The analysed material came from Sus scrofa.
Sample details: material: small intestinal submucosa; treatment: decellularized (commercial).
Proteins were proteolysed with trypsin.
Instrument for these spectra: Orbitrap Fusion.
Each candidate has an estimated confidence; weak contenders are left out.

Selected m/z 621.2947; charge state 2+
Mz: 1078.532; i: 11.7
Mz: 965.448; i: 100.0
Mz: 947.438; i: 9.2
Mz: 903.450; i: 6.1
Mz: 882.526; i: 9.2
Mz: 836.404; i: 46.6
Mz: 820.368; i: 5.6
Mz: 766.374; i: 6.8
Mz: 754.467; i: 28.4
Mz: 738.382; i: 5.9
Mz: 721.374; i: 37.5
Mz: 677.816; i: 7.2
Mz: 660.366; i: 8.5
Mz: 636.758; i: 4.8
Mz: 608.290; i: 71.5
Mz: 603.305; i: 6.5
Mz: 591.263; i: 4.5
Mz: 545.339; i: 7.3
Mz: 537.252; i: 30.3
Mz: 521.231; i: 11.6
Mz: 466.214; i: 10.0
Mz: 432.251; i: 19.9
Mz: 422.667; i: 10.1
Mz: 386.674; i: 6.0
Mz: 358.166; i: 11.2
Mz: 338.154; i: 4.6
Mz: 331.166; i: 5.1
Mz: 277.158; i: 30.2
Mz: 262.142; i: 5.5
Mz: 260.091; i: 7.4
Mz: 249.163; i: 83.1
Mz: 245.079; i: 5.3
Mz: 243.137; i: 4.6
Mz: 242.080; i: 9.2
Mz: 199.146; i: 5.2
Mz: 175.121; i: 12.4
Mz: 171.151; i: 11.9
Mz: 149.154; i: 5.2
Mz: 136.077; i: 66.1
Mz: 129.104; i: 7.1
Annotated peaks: 136.077: immonium Y | 175.121: y1 | 243.137: LE internal | 245.079: ED internal | 249.163: a2 | 277.158: b2 | 338.154: y2 | 358.166: LED internal | 466.214: y3 | 521.231: b4 | 537.252: y4 | 591.263: y5-NH3 | 608.290: y5 | 721.374: y6 | 836.404: y7 | 947.438: y8-H2O | 965.448: y8 | 1078.532: y9
Interpretation: YLEDIAAQM[+31.9898]R (90%)
Mods: dioxidation on M9 | Precursor error: -0.8 ppm | Matched intensity: 74% | Bonds covered: 9 of 9 | Stretches of unproven order: none